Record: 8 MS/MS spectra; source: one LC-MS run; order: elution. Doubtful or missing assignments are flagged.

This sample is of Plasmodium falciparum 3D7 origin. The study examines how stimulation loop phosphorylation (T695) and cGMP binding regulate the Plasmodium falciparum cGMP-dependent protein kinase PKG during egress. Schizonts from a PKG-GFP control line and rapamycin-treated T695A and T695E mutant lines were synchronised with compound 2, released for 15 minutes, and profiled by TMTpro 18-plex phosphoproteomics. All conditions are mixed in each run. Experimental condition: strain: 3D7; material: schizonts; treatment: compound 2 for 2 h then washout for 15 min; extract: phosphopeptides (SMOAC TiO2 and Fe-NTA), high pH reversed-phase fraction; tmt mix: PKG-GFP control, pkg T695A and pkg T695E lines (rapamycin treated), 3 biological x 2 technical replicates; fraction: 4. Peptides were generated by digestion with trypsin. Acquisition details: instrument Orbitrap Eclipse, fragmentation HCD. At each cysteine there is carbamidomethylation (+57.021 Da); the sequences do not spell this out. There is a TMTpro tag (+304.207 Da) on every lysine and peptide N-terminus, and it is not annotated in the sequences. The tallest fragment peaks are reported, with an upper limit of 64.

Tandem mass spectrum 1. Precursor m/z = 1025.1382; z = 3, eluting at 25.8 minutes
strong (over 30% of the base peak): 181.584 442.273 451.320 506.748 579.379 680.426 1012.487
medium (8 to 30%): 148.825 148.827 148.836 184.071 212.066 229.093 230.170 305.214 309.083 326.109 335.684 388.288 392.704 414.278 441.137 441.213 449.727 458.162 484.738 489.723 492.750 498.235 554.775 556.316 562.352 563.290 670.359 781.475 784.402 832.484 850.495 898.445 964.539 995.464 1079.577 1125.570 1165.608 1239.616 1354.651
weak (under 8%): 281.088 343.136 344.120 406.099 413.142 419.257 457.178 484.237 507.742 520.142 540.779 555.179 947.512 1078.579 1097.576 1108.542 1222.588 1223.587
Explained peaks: 451.320 = y1 +K | 579.379 = y2 +Q | 680.426 = y3 +T | 781.475 = y4 +T | 442.273 = b1 +H | 556.316 = b2 +N | 670.359 = b3 +N | 335.684 = b3²⁺ | 784.402 = b4 +N | 392.704 = b4²⁺ | 898.445 = b5 +N | 449.727 = b5²⁺ | 1012.487 = b6 +N | 506.748 = b6²⁺ | 1125.570 = b7 +I | 563.290 = b7²⁺ | 1239.616 = b8 +N | 562.352 = y2-NH3 | 850.495 = y5-H3PO4 | 964.539 = y6-H3PO4 | 1078.579 = y7-H3PO4 | 1165.608 = y8-H3PO4 | 441.213 = b5-NH3²⁺ | 995.464 = b6-NH3 | 498.235 = b6-NH3²⁺ | 1108.542 = b7-NH3 | 554.775 = b7-NH3²⁺ | 1222.588 = b8-NH3 | 414.278 = a1 | 1097.576 = a7 | 229.093 = int. NN | 343.136 = int. NNN | 344.120 = int. NND | 457.178 = int. NNNN | 458.162 = int. NNND | 305.214 = tag ion | 1079.577 = y7-H3PO4 iso1 | 1223.587 = b8-NH3 iso1
Rank 1: HNNNNNINNNDNNSNNS[Phospho]TTQK
Reliability: 0.95
Mods: phosphorylation on S17 | Calculated monoisotopic mass: 3072.3892 Da

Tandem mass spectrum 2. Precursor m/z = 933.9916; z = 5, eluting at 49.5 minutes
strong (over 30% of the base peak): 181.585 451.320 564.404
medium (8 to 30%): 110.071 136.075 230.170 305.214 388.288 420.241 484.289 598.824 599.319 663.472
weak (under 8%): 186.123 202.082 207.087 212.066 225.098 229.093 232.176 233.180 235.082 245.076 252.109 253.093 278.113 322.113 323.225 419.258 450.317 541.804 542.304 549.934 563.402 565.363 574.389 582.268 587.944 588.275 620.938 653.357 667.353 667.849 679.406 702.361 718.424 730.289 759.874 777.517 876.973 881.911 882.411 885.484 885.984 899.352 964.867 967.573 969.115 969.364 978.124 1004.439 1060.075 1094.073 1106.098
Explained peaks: 451.320 = y1 +K | 564.404 = y2 +I | 663.472 = y3 +V | 777.517 = y4 +N | 420.241 = b1 +D | 967.573 = b3 +KD | 484.289 = b3²⁺ | 598.824 = b5²⁺ +ND | 667.353 = b6²⁺ +H | 702.361 = b7-NH3²⁺ | 759.874 = b8-NH3²⁺ | 881.911 = b10-NH3²⁺ | 207.087 = int. HS-H2O | 225.098 = int. HS | 229.093 = int. NN | 245.076 = int. DE | 252.109 = int. NH | 253.093 = int. DH | 278.113 = int. YN | 110.071 = immonium H | 136.075 = immonium Y | 305.214 = tag ion | 667.849 = b6²⁺ iso1 | 882.411 = b10-NH3²⁺ iso1
Rank 1: DKDNDHSDEDEDDDDDDDDNHNHYNS[Phospho]NNVIK
Reliability: 0.35
Also possible: DKDNDHS[Phospho]DEDEDDDDDDDDNHNHYNSNNVIK 0.30; DKDNDHSDEDEDDDDDDDDNHNHY[Phospho]NSNNVIK 0.25
Too few site-determining ions to place the modification firmly.

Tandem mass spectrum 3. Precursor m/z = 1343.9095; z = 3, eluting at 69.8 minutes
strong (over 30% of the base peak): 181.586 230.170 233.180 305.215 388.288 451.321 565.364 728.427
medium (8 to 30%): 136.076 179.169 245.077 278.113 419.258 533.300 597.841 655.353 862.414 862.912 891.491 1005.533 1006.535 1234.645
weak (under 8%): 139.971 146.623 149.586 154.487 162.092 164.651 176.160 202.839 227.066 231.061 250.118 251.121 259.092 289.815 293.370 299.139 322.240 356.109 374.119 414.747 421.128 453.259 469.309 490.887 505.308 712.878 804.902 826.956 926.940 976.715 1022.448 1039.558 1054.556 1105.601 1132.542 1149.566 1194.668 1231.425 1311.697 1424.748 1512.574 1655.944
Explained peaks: 451.321 = y1 +K | 565.364 = y2 +N | 728.427 = y3 +Y | 891.491 = y4 +Y | 1005.533 = y5 +N | 419.258 = b1 +N | 533.300 = b2 +N | 1194.668 = b5 +KND | 597.841 = b5²⁺ | 655.353 = b6²⁺ +D | 505.308 = a2 | 356.109 = int. DEE-H2O | 374.119 = int. DEE | 136.076 = immonium Y | 305.215 = tag ion | 1006.535 = y5 iso1
Rank 1: NNKNDDNS[Phospho]DDEDDDEEEDEVNYYNK
Reliability: 0.90
Mods: phosphorylation on S8 | Calculated monoisotopic mass: 4028.7014 Da

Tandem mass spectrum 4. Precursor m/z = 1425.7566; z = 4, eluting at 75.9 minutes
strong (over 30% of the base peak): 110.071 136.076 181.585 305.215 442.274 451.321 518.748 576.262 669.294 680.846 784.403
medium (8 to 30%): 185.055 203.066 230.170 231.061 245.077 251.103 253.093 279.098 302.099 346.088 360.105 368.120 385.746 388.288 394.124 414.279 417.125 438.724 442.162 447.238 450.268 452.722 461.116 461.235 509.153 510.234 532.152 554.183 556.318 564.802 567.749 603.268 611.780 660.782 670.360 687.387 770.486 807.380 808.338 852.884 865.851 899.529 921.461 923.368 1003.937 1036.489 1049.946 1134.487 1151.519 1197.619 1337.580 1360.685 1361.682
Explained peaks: 451.321 = y1 +K | 770.486 = y3 +YR | 385.746 = y3²⁺ | 899.529 = y4 +E | 450.268 = y4²⁺ | 564.802 = y6²⁺ +ND | 442.274 = b1 +H | 556.318 = b2 +N | 670.360 = b3 +N | 784.403 = b4 +N | 921.461 = b5 +H | 461.235 = b5²⁺ | 1036.489 = b6 +D | 518.748 = b6²⁺ | 1151.519 = b7 +D | 576.262 = b7²⁺ | 611.780 = b8²⁺ +A | 1337.580 = b9 +D | 669.294 = b9²⁺ | 808.338 = b11²⁺ +YD | 865.851 = b12²⁺ +D | 923.368 = b13²⁺ +D | 1197.619 = y7-H3PO4 | 1360.685 = y8-H3PO4 | 680.846 = y8-H3PO4²⁺ | 452.722 = b5-NH3²⁺ | 510.234 = b6-NH3²⁺ | 1134.487 = b7-NH3 | 567.749 = b7-NH3²⁺ | 603.268 = b8-NH3²⁺ | 660.782 = b9-NH3²⁺ | 414.279 = a1 | 203.066 = int. DD-CO | 231.061 = int. DD | 245.077 = int. DE | 251.103 = int. DY-CO | 253.093 = int. HD | 279.098 = int. DY | 302.099 = int. DDA | 346.088 = int. DDD | 360.105 = int. DDE | 368.120 = int. HDD | 394.124 = int. DYD | 417.125 = int. DDAD | 442.162 = int. YYD | 461.116 = int. DDDD | 509.153 = int. DYDD | 110.071 = immonium H | 136.076 = immonium Y | 305.215 = tag ion | 1361.682 = y8-H3PO4 iso1
Rank 1: HNNNHDDADYDDDEDDDDDDDDAYYDYDDCS[Phospho]DYS[Phospho]NDEYRK
Reliability: 0.30
Also possible: HNNNHDDADYDDDEDDDDDDDDAYYDY[Phospho]DDCSDYS[Phospho]NDEYRK 0.20; HNNNHDDADYDDDEDDDDDDDDAYY[Phospho]DYDDCSDYS[Phospho]NDEYRK 0.20; HNNNHDDADYDDDEDDDDDDDDAY[Phospho]YDYDDCSDYS[Phospho]NDEYRK 0.15
Too few site-determining ions to place the modification firmly.

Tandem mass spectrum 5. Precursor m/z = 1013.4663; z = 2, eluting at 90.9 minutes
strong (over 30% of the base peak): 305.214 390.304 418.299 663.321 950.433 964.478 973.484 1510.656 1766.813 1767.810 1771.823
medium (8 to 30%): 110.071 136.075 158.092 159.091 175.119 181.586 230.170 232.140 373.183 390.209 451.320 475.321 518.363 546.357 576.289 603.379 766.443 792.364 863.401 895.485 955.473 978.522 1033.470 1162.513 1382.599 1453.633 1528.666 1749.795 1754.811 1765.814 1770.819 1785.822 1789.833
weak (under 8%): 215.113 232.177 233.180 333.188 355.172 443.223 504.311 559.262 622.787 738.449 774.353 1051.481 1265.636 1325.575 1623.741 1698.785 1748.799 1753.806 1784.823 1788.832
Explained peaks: 175.119 = y1 +R | 232.140 = y2 +G | 333.188 = y3 +T | 390.209 = y4 +G | 576.289 = y5 +W | 663.321 = y6 +S | 792.364 = y7 +E | 863.401 = y8 +A | 950.433 = y9 +S | 418.299 = b1 +L | 475.321 = b2 +G | 546.357 = b3 +A | 603.379 = b4 +G | 766.443 = b5 +Y | 895.485 = b6 +E | 158.092 = y1-NH3 | 215.113 = y2-NH3 | 373.183 = y4-NH3 | 559.262 = y5-NH3 | 774.353 = y7-H2O | 1033.470 = y10-H3PO4 | 1162.513 = y11-H3PO4 | 1325.575 = y12-H3PO4 | 1382.599 = y13-H3PO4 | 1453.633 = y14-H3PO4 | 1510.656 = y15-H3PO4 | 978.522 = b7-H3PO4 | 1265.636 = b10-H3PO4 | 390.304 = a1 | 518.363 = a3 | 738.449 = a5 | 964.478 = parent-H3PO4²⁺ | 136.075 = immonium Y | 159.091 = immonium W | 305.214 = tag ion
Rank 1: LGAGYET[Phospho]SAESWGTGR
Reliability: 0.90
Also possible: LGAGYETS[Phospho]AESWGTGR 0.05
Too few site-determining ions to place the modification firmly.
Mods: phosphorylation on T7 | Calculated monoisotopic mass: 2024.9165 Da

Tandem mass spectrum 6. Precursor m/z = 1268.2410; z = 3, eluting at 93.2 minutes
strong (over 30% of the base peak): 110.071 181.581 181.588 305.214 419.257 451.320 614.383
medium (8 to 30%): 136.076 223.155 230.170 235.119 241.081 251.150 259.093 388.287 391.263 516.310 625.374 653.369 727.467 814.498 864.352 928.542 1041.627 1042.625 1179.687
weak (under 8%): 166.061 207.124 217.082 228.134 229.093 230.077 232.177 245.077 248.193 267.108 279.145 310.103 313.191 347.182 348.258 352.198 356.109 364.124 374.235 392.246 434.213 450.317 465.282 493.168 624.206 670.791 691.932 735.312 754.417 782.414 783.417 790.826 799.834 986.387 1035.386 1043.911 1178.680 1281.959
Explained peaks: 451.320 = y1 +K | 614.383 = y2 +Y | 727.467 = y3 +I | 814.498 = y4 +S | 928.542 = y5 +N | 1041.627 = y6 +L | 1178.680 = y7 +H | 419.257 = b1 +N | 516.310 = b2 +P | 653.369 = b3 +H | 782.414 = b4 +E | 391.263 = a1 | 625.374 = a3 | 754.417 = a4 | 207.124 = int. PH-CO | 217.082 = int. DT | 223.155 = int. LH-CO | 228.134 = int. NI | 230.077 = int. DN | 235.119 = int. PH | 241.081 = int. EE-H2O | 245.077 = int. DE | 251.150 = int. LH | 259.093 = int. EE | 267.108 = int. HE | 352.198 = int. TLH | 465.282 = int. TLHL | 110.071 = immonium H | 136.076 = immonium Y | 305.214 = tag ion | 1042.625 = y6 iso1 | 1179.687 = y7 iso1
Rank 1: NPHES[Phospho]DDEEEEEEDNIDTLHLNSIYK
Reliability: 0.85
Mods: phosphorylation on S5 | Calculated monoisotopic mass: 3801.7028 Da

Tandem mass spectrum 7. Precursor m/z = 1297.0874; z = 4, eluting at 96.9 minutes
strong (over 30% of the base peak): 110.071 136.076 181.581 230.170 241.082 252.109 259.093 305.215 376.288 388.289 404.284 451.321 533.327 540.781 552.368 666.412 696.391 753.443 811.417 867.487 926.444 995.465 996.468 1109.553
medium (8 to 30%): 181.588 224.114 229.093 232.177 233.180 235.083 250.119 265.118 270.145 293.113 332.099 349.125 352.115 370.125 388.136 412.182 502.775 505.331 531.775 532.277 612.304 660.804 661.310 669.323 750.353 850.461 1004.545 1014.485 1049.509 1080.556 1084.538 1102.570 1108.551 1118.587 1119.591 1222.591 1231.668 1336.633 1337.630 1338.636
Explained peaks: 451.321 = y1 +K | 552.368 = y2 +T | 666.412 = y3 +N | 753.443 = y4 +S | 867.487 = y5 +N | 1004.545 = y6 +H | 502.775 = y6²⁺ | 1118.587 = y7 +N | 1231.668 = y8 +I | 404.284 = b1 +V | 533.327 = b2 +E | 696.391 = b3 +Y | 811.417 = b4 +D | 926.444 = b5 +D | 850.461 = y5-NH3 | 995.465 = b6-H3PO4 | 1108.551 = b7-H3PO4 | 1222.591 = b8-H3PO4 | 1336.633 = b9-H3PO4 | 376.288 = a1 | 505.331 = a2 | 224.114 = int. NH-CO | 229.093 = int. NN | 241.082 = int. EE-H2O | 252.109 = int. NH | 259.093 = int. EE | 265.118 = int. EY-CO | 293.113 = int. EY | 370.125 = int. EEE-H2O | 388.136 = int. EEE | 110.071 = immonium H | 136.076 = immonium Y | 305.215 = tag ion | 996.468 = b6-H3PO4 iso1 | 1109.553 = b7-H3PO4 iso1 | 1119.591 = y7 iso1 | 1337.630 = b9-H3PO4 iso1 | 1338.636 = b9-H3PO4 iso2
Rank 1: VEYDDS[Phospho]LNNYYEEEEEEEEKDNEEEIINHNSNTK
Reliability: 0.99
Mods: phosphorylation on S6 | Calculated monoisotopic mass: 5184.3190 Da

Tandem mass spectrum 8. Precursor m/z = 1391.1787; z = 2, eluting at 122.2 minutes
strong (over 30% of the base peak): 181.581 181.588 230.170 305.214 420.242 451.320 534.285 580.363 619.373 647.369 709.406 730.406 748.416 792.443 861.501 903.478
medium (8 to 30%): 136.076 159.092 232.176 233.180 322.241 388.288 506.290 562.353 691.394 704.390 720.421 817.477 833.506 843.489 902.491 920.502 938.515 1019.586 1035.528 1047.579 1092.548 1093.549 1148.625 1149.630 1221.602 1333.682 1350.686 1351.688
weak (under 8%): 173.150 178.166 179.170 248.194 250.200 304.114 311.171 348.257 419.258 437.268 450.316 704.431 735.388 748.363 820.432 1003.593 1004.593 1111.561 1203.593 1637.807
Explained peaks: 451.320 = y1 +K | 580.363 = y2 +E | 709.406 = y3 +E | 420.242 = b1 +D | 534.285 = b2 +N | 647.369 = b3 +L | 748.416 = b4 +T | 861.501 = b5 +L | 1047.579 = b6 +W | 1148.625 = b7 +T | 1350.686 = b9 +SD | 562.353 = y2-H2O | 691.394 = y3-H2O | 792.443 = y4-H3PO4 | 920.502 = y5-H3PO4 | 1035.528 = y6-H3PO4 | 1092.548 = y7-H3PO4 | 730.406 = b4-H2O | 843.489 = b5-H2O | 506.290 = a2 | 619.373 = a3 | 720.421 = a4 | 833.506 = a5 | 1019.586 = a6 | 304.114 = int. TSD | 159.092 = immonium W | 305.214 = tag ion | 1093.549 = y7-H3PO4 iso1 | 1149.630 = b7 iso1 | 1351.688 = b9 iso1
Rank 1: DNLTLWTSDLQGDQT[Phospho]EEK
Reliability: 0.99
Mods: phosphorylation on T15 | Calculated monoisotopic mass: 2780.3403 Da